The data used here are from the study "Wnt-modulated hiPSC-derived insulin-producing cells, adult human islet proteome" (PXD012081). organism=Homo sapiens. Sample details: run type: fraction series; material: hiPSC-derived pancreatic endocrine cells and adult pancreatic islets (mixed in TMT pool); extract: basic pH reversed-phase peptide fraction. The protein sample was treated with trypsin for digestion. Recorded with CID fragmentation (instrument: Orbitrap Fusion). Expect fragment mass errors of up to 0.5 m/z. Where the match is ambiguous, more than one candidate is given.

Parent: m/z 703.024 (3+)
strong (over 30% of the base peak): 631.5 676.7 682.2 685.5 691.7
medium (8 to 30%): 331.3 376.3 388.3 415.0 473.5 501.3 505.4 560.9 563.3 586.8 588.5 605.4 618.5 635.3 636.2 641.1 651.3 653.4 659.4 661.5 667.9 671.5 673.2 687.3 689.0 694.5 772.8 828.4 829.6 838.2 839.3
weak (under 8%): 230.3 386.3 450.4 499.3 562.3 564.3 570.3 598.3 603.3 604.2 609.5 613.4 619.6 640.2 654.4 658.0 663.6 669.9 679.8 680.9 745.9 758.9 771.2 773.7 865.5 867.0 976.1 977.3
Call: (tmt)-SFVQFPNASEAHLAM(ox)GR
How sure: 90%
Runners-up: none close
PTMs: a TMT 6/10/11-plex tag on the N-terminus and oxidation on M15 | Intensity explained: 23% | Bond coverage: 5 of 16 | Source protein: Double-stranded RNA-specific editase 1 (ADARB1, P78563) | Position in protein: 141-157 | Observed mass: 2106.050 Da | Stretches of unproven order: S1-Q4, N7-A8, S9-L13, A14-R17
Annotated peaks: {"y4": 450.4, "y11++": 586.8, "y12++": 635.3, "b4": 691.7, "b8++": 560.9, "y6-H2O": 682.2, "y5 or b3": 563.3, "y14++ or b12++": 772.8}